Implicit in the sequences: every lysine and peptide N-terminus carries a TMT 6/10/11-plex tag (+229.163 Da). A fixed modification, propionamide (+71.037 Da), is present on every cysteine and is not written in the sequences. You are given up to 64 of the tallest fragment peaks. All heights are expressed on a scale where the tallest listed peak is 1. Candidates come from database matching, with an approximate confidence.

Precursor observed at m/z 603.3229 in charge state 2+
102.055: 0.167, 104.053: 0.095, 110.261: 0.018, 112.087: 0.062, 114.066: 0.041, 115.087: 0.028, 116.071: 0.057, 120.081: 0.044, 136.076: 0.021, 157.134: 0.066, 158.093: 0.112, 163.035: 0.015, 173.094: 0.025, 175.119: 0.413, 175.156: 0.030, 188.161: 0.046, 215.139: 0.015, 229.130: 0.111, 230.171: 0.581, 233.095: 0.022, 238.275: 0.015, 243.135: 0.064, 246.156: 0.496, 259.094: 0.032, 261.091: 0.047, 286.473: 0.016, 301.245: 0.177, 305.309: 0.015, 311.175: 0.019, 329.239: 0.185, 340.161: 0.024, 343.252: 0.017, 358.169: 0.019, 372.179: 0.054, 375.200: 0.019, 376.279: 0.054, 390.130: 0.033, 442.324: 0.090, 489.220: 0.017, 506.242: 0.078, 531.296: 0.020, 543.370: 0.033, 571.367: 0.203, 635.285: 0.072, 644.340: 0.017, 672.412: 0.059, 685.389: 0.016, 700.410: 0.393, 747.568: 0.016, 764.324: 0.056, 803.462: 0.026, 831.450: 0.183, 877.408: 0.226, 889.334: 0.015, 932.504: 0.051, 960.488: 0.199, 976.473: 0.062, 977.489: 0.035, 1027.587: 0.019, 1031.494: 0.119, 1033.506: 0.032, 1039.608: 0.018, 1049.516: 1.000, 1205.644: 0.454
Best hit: VLEEMEAR
Posterior probability: 0.99
Modifications: only the fixed ones
Calculated mass: 1204.6325 Da
Precursor error: -1.0 ppm
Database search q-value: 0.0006
Observed mass: 1204.631 Da
Annotation: 175.12: y1 | 246.16: y2 | 375.20: y3 | 506.24: y4 | 635.29: y5 | 764.32: y6 | 877.41: y7 | 329.24: b1 | 442.32: b2 | 571.37: b3 | 700.41: b4 | 831.45: b5 | 960.49: b6 | 158.09: y1-NH3 | 229.13: y2-NH3 | 358.17: y3-NH3 | 301.25: a1 | 543.37: a3 | 672.41: a4 | 932.50: a6 | 1205.64: precursor | 215.14: internal-LE-CO | 233.10: internal-EM-CO | 243.14: internal-LE | 259.09: internal-EE | 261.09: internal-EM | 372.18: internal-LEE | 102.06: E immonium | 104.05: M immonium | 112.09: R-NH3 immonium | 230.17: tag ion

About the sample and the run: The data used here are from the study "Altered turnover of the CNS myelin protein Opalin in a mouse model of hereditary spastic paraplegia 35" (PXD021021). The sample comes from Mus musculus. Proteins were cut into peptides with trypsin. The spectra were recorded on LTQ Orbitrap Velos. Fragment m/z values are singly charged equivalents where a charge could be assigned, and as recorded otherwise.